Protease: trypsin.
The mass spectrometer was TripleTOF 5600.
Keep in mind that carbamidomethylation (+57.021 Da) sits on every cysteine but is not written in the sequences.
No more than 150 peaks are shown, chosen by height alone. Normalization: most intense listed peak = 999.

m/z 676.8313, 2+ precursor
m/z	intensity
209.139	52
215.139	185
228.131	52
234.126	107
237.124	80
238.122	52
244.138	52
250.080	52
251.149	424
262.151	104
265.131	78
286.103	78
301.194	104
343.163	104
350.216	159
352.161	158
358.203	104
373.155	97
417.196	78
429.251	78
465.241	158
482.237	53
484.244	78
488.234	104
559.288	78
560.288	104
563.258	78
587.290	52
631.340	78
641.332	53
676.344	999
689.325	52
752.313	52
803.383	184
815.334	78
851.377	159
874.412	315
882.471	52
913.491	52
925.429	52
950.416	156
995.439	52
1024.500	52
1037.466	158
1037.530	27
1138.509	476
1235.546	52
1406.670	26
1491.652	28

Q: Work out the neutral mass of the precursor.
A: Neutral mass = 2 × (m/z − 1.00728) = 1351.648 Da.

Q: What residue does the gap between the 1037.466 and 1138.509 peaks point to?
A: With a residue mass of 101.048, threonine (T) matches the gap of 101.043.

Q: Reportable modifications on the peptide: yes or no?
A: No, none to report.

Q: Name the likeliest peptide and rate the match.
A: TITYANEMAGPGK
Confidence: 99%
Also possible: none

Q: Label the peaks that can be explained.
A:
m/z 358.203: y4
m/z 429.251: y5
m/z 560.288: y6
m/z 689.325: y7
m/z 803.383: y8
m/z 874.412: y9
m/z 1037.466: y10
m/z 1138.509: y11
m/z 215.139: b2
m/z 995.439: b9

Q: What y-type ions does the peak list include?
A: y4, y5, y6, y7, y8, y9, y10 and y11.

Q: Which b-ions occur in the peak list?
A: b2 and b9.